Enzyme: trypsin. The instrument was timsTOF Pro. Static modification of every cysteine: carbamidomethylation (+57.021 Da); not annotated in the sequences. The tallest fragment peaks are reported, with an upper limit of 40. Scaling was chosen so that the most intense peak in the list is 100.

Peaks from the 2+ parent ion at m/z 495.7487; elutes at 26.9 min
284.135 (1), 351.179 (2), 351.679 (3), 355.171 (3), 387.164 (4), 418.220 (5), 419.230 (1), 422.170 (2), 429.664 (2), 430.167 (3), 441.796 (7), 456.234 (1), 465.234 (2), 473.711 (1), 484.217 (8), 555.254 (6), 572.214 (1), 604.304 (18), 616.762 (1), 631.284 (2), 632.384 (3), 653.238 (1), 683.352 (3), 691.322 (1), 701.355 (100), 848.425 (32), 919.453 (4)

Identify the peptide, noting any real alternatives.
AAFPWAEAK (high)

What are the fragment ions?
int(PW) = 284.135, y6^2 = 351.179, int(PWA) = 355.171, int(WAE) = 387.164, y4 = 418.220, int(PWAE) = 484.217, int(PWAEA) = 555.254, y5 = 604.304, y6-18 = 683.352, y6 = 701.355, y7 = 848.425, y8 = 919.453

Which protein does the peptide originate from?
HTH APSES-type domain-containing protein (PDIGIT_LOCUS1897, A0A9W4U726), residues 112 to 120.

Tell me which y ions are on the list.
y4, y5, y6, y7 and y8.

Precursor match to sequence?
The calculated value is m/z 495.7558, and the resulting error is -14.3 ppm.

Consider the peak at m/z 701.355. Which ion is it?
That peak, m/z 701.355, is y6: the last 6 residues (PWAEAK), charge 1+.